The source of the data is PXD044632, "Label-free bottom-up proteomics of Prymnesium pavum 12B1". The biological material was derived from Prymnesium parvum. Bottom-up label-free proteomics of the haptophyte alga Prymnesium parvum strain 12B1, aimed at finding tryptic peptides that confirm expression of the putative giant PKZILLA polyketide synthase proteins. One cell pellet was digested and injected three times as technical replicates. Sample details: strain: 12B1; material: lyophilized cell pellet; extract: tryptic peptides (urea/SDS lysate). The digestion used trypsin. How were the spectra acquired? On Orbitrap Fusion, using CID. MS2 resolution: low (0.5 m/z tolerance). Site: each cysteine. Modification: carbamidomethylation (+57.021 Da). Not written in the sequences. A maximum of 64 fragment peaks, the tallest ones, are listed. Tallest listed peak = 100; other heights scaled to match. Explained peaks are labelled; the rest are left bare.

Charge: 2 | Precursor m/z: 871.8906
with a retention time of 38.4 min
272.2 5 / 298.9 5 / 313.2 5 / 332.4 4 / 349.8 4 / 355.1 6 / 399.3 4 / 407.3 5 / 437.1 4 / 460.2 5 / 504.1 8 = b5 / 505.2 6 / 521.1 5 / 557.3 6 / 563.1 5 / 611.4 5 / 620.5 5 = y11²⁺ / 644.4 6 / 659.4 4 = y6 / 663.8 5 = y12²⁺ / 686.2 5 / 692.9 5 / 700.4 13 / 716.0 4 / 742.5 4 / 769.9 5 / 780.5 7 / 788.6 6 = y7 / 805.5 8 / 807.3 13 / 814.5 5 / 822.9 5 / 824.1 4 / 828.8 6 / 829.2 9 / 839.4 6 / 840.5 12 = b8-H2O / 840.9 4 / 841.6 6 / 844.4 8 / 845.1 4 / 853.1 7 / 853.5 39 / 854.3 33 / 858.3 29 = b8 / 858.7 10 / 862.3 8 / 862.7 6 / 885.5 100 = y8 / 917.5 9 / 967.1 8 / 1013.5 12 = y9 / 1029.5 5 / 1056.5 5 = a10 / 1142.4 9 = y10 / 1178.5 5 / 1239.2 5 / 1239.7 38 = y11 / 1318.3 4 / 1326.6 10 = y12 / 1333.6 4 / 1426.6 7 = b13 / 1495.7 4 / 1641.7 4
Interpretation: ATEDSPEQPEDQVAAR
Reliability: 99%
Theoretical neutral mass: 1741.7755 Da | Precursor mass error: -5.1 ppm | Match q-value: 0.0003 | Protein: Centrosomal protein of 162 kDa (AB1Y20_022254, A0AB34JGE1) | Measured neutral mass: 1741.767 Da | Order not fixed by the main ion series: A1-D4, D11-V13, A14-R16